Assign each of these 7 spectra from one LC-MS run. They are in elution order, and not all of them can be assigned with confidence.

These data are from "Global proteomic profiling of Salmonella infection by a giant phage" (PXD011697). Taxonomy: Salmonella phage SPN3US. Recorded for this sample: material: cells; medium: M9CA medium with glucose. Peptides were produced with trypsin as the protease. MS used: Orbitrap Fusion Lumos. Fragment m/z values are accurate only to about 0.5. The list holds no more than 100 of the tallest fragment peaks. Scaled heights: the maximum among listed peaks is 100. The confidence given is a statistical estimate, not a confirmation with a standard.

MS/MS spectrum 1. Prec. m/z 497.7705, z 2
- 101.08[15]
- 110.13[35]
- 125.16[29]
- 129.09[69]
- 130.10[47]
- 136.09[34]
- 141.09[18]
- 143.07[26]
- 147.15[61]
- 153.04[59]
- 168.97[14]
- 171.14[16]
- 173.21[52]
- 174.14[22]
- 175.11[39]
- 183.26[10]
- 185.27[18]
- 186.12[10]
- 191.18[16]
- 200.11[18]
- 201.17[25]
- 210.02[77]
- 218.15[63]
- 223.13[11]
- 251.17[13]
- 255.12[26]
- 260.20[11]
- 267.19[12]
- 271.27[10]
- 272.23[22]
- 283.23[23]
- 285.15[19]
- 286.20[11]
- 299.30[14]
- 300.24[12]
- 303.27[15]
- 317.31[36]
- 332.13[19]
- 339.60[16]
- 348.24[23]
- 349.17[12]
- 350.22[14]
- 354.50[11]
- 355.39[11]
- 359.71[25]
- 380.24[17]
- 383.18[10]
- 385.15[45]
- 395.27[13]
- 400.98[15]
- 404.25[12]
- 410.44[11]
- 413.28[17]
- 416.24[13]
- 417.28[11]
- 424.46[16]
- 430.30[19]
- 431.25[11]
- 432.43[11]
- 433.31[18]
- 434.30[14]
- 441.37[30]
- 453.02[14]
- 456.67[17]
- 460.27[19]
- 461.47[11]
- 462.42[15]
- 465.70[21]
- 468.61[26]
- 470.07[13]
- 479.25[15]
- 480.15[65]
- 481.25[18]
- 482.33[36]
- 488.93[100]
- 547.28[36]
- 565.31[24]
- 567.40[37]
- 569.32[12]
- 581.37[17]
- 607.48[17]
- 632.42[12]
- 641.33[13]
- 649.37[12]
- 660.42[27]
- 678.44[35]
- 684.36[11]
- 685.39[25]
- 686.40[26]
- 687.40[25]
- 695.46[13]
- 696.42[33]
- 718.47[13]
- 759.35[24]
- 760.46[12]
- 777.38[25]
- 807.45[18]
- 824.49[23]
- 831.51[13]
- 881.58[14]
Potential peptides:
- (+42.01)-AGQEHLVAK | 85%
- other | 15%
Formula: C43H71N13O14
Bonds covered: 8 of 8
Fragment ions: H immonium at 110.13, y1-H2O at 129.09, a2 at 143.07, y1 at 147.15, b2-H2O at 153.04, b2 at 171.14, y2-NH3 at 201.17, y2 at 218.15, a3 at 271.27, b3 or y3-H2O at 299.30, y3 at 317.31, y4 at 430.30, y8²⁺ at 441.37, parent-H2O²⁺ at 488.93, b5-H2O at 547.28, b5 at 565.31, y5 at 567.40, b6 at 678.44, y6 at 696.42, b7 at 777.38, y7-NH3 at 807.45, y7 at 824.49, y8 at 881.58

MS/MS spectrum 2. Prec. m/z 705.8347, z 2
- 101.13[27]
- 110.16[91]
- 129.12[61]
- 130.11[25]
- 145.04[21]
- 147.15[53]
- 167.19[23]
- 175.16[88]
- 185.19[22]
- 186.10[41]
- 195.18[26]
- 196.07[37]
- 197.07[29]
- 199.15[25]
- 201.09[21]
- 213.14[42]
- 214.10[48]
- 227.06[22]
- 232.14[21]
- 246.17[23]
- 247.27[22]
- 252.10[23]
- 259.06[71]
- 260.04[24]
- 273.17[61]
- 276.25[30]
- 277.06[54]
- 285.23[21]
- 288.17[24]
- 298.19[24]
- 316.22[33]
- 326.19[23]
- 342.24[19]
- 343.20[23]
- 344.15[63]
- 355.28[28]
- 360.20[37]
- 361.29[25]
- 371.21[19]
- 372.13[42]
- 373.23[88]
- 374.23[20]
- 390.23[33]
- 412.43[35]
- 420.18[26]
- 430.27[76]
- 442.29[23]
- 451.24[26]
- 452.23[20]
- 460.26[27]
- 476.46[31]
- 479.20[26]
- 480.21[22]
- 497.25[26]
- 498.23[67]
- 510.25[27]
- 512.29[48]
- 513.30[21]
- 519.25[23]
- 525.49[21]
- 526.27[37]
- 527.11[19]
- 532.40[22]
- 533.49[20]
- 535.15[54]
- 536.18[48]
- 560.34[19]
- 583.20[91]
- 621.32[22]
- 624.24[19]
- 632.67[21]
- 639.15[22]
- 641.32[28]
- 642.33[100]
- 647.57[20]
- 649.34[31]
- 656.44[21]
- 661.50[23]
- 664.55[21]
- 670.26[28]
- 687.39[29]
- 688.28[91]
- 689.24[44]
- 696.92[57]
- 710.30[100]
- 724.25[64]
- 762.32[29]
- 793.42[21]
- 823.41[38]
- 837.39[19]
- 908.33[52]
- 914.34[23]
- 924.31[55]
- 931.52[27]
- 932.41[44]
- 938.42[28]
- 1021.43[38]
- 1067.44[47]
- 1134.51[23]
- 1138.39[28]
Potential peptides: none found

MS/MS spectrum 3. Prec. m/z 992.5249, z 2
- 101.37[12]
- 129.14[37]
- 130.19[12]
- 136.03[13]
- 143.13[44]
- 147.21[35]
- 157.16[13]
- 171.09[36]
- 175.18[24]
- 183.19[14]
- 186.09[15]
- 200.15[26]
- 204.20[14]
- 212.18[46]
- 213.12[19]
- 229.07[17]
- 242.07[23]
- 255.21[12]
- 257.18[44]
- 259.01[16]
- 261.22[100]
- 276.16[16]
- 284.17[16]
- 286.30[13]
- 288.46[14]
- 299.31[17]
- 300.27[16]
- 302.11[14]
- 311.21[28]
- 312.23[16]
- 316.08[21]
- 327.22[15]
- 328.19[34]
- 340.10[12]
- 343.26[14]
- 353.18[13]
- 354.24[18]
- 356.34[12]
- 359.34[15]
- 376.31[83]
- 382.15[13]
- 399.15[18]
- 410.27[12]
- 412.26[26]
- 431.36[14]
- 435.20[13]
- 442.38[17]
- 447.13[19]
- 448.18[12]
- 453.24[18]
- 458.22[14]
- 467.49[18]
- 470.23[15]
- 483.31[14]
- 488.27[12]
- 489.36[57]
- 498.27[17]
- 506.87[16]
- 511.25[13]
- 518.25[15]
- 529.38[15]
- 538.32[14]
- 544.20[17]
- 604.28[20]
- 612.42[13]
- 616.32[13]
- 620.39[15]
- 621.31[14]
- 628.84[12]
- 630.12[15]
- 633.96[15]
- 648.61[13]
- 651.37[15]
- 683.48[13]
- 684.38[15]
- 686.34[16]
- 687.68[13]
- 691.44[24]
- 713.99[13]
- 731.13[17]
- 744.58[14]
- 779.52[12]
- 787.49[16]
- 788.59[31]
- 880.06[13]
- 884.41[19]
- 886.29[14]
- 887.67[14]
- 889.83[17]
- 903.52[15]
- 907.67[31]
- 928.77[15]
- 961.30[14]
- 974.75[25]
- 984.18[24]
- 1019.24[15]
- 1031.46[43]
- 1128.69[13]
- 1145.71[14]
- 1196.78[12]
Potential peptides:
- AVAGQANLLDKDGQ(+0.98)IIDGGK | 90%
Formula: C84H142N24O31
Bonds covered: 13 of 19
Fragment ions: y1-H2O at 129.14, a2 at 143.13, y1 at 147.21, b2 at 171.09, y2-H2O at 186.09, y2 at 204.20, b3 at 242.07, y3 at 261.22, b4 at 299.31, y4 at 376.31, b5-NH3 at 410.27, y5 at 489.36, b6 at 498.27, b7 at 612.42, y8 at 788.59, y9 at 903.52, y18²⁺ at 907.67, y10 at 1031.46, b12 at 1196.78

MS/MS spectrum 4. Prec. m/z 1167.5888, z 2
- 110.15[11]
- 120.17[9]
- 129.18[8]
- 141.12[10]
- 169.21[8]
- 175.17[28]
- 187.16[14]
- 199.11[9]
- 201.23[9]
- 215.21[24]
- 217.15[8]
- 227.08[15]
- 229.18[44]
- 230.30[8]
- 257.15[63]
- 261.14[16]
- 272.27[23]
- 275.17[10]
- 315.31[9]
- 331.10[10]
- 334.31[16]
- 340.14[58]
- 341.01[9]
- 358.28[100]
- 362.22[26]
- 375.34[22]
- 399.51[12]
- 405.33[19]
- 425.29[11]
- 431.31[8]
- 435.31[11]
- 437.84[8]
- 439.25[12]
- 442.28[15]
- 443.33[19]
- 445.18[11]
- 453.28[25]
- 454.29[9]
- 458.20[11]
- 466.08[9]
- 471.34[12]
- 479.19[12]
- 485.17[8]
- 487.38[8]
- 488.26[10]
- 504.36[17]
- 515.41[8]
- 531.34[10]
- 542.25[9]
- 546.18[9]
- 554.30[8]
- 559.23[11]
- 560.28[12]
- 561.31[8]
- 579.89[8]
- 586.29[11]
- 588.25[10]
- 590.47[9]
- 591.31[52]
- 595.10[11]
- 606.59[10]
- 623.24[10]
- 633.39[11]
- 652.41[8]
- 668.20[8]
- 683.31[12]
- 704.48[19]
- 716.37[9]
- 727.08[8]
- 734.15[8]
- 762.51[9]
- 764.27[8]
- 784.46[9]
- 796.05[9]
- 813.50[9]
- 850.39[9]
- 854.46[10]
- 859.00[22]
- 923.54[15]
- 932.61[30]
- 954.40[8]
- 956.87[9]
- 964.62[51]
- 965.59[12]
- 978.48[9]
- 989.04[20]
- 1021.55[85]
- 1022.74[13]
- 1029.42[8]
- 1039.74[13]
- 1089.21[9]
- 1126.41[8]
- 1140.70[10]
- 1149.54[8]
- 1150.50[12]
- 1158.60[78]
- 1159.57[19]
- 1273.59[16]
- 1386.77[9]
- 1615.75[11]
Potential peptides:
- IE(+14.02)TLFTNDLDHGPYISETVR | 85%
- other | 15%
Formula: C104H160N26O35
Bonds covered: 15 of 19
Fragment ions: H immonium at 110.15, F immonium at 120.17, y1 at 175.17, a2 at 229.18, b2 at 257.15, b3-H2O at 340.14, b3 at 358.28, y3 at 375.34, a4 at 443.33, b4-H2O at 453.28, b4-H2O isotope at 454.29, b4 at 471.34, y4 at 504.36, y10²⁺ at 579.89, a5 at 590.47, y5 at 591.31, y6 at 704.48, y15²⁺ at 859.00, y16²⁺ at 932.61, y8 at 964.62, y8 isotope at 965.59, y17²⁺ at 989.04, y9 at 1021.55, y9 isotope at 1022.74, y18²⁺ at 1039.74, y11 at 1273.59, y12 at 1386.77, y14 at 1615.75

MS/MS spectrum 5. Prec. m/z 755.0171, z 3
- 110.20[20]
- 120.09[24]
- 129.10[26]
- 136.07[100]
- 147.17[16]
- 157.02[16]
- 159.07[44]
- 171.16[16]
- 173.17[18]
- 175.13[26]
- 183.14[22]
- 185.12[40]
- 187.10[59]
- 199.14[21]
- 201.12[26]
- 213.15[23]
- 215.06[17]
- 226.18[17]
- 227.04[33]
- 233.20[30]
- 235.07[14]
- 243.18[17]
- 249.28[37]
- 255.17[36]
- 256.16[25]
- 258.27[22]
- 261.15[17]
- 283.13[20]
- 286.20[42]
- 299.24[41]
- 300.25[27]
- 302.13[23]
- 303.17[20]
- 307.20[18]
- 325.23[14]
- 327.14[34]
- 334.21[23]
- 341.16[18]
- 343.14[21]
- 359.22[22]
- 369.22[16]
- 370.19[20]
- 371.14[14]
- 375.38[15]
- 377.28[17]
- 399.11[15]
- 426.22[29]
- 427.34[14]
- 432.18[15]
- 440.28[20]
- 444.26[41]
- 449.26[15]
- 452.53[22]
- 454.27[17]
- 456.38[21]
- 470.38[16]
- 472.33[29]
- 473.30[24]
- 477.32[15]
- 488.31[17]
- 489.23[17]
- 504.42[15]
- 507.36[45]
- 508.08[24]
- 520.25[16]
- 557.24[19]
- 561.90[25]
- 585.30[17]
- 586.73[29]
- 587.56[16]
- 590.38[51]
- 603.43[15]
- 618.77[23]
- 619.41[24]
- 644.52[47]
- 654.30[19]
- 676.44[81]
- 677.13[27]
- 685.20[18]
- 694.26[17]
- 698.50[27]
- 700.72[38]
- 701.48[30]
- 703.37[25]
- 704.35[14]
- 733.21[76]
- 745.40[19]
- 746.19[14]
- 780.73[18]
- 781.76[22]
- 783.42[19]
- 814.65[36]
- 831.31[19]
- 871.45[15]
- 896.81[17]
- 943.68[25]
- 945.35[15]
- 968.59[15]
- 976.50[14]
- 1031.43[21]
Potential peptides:
- GEDGLYYLN(+0.98)GGFAHIM(+15.99)GFAGR with an M+1 precursor | 90%
Formula: C102H144N26O31S
Bonds covered: 12 of 20
Fragment ions: H immonium at 110.20, F immonium at 120.09, Y immonium at 136.07, a2 at 159.07, y1 at 175.13, b2 at 187.10, b3 at 302.13, b4-H2O at 341.16, b4 at 359.22, b5-H2O at 454.27, b5 at 472.33, y5 at 507.36, y10²⁺ or b11-H2O²⁺ at 561.90, y11²⁺ at 590.38, b12²⁺ at 644.52, y6 at 654.30, y13²⁺ at 676.44, y14²⁺ at 733.21, y15²⁺ at 814.65

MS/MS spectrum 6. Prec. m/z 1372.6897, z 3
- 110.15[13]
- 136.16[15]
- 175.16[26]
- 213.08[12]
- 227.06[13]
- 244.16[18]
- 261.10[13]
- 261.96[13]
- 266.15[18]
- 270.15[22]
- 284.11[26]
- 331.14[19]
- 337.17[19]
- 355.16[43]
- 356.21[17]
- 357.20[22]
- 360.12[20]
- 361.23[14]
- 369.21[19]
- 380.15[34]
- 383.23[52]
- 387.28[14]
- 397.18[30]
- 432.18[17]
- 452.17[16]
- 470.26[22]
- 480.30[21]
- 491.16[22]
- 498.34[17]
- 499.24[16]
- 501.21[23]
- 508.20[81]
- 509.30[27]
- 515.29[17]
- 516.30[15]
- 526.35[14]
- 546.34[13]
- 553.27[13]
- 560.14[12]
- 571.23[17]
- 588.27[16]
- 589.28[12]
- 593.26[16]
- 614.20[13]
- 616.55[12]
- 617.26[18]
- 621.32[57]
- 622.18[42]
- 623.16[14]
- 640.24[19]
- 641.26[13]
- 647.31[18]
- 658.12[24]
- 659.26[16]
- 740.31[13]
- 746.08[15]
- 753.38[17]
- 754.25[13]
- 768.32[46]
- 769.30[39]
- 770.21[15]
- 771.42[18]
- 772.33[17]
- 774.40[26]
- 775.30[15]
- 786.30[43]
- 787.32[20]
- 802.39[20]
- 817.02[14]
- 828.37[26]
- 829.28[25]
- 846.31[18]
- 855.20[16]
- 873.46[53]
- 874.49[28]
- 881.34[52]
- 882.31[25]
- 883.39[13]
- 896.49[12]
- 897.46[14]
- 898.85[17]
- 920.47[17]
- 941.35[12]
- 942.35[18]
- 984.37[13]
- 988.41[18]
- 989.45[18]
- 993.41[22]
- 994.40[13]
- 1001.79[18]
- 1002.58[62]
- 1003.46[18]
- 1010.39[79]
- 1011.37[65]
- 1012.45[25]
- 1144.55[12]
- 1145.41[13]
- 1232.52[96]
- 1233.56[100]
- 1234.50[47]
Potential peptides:
- NQHQIFLEPEGLTSNEIYPNGISTSLPFDVQMQ(+0.98)IVR | 35%
- NQHQIFLEPEGLTSNEIYPN(+0.98)GISTSLPFDVQMQIVR | 30%
- NQHQIFLEPEGLTSNEIYPNGISTSLPFDVQMQIVR with an M+1 precursor | 15%
- NQHQIFLEPEGLTSN(+0.98)EIYPNGISTSLPFDVQMQIVR | 5%
Fragment ions for the leading candidate: H immonium at 110.15, Y immonium at 136.16, y1 at 175.16, y3-H2O at 369.21, b3 at 380.15, y3 at 387.28, b4-NH3 at 491.16, b4 at 508.20, b4 isotope at 509.30, y4 at 516.30, a5 at 593.26, b5 at 621.32, y5 at 647.31, b6 at 768.32, y7 at 874.49, b7 at 881.34, b7 isotope at 882.31, y16²⁺ at 896.49, y8 at 989.45, b8 at 1010.39, b8 isotope at 1011.37, y10 at 1233.56, y10 isotope at 1234.50

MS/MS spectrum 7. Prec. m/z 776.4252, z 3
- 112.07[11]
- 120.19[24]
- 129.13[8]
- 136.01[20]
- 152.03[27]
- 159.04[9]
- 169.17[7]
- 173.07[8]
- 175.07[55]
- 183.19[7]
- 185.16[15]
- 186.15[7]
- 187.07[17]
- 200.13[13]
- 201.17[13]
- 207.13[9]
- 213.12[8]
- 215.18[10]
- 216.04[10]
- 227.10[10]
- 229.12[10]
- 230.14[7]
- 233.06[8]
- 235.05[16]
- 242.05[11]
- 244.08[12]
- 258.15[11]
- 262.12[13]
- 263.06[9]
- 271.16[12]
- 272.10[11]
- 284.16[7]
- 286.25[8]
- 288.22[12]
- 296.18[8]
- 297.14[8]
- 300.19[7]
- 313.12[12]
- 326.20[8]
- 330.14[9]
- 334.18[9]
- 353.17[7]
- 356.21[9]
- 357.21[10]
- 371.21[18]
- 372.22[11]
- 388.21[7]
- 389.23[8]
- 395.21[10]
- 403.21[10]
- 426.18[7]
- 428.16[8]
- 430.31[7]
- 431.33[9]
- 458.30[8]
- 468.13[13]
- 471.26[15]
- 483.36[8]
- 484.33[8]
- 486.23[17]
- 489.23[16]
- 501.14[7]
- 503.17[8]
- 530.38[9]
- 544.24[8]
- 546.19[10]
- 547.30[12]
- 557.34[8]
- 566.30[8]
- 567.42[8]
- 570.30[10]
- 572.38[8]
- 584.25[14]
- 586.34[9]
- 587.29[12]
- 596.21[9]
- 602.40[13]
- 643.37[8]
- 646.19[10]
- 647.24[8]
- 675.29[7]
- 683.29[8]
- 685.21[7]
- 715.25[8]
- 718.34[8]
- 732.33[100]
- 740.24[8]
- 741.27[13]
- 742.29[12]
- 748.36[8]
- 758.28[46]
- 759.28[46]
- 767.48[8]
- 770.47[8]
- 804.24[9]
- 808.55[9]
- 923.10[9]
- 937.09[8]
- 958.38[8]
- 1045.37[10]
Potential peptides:
- QAIVAEVSEVAK(+57.02)GALSAVVADSR | 50%
- QAIVAEVSE(+57.02)VAKGALSAVVADSR | 15%
- QAIVAE(+57.02)VSEVAKGALSAVVADSR | 5%
- other | 30%
Localization is not certain.
Fragment ions for the leading candidate: y1 at 175.07, b2 at 200.13, y2 at 262.12, b3-NH3 at 296.18, b3 at 313.12, b4-NH3 at 395.21, y4-H2O at 430.31, b5 at 483.36, y5 at 547.30, y6 at 646.19, y8 at 804.24, y18²⁺ at 923.10, y11 at 1045.37